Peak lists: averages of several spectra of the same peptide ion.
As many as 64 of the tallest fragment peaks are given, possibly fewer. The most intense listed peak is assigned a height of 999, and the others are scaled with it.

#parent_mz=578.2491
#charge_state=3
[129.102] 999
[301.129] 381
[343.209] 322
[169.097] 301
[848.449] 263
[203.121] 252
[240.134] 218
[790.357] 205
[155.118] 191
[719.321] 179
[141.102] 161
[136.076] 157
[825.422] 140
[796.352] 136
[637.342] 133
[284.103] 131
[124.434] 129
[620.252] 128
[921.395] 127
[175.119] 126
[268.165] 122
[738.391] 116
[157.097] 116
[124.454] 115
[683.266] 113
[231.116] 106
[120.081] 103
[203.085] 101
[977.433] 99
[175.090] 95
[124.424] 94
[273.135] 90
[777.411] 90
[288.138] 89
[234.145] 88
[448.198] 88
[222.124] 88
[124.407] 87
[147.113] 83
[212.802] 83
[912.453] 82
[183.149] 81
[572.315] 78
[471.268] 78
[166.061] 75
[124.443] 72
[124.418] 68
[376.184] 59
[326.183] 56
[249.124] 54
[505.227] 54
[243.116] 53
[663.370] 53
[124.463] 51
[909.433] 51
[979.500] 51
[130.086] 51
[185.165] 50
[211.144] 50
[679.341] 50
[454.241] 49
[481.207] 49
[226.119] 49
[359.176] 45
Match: YHFEQSST(+79.97)TTQPAR
Match probability: 0.30
Alternatives: YHFEQSS(+79.97)TTTQPAR, 0.25; YHFEQS(+79.97)STTTQPAR, 0.20; YHFEQSSTT(+79.97)TQPAR, 0.15
Protein match: Cytochrome bd-I ubiquinol oxidase subunit 1 (cydA, P0ABJ9)
Species: Escherichia coli
Ion assignments (top candidate): 120.08 imm. F, 136.08 imm. Y, 175.12 y1, 273.14 a2, 301.13 b2, 326.18 y3-17, 343.21 y3, 448.20 b3, 454.24 y4-17, 471.27 y4, 572.32 y5

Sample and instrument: The sample analysed here came from Escherichia coli. Note that fragmentation was by HCD.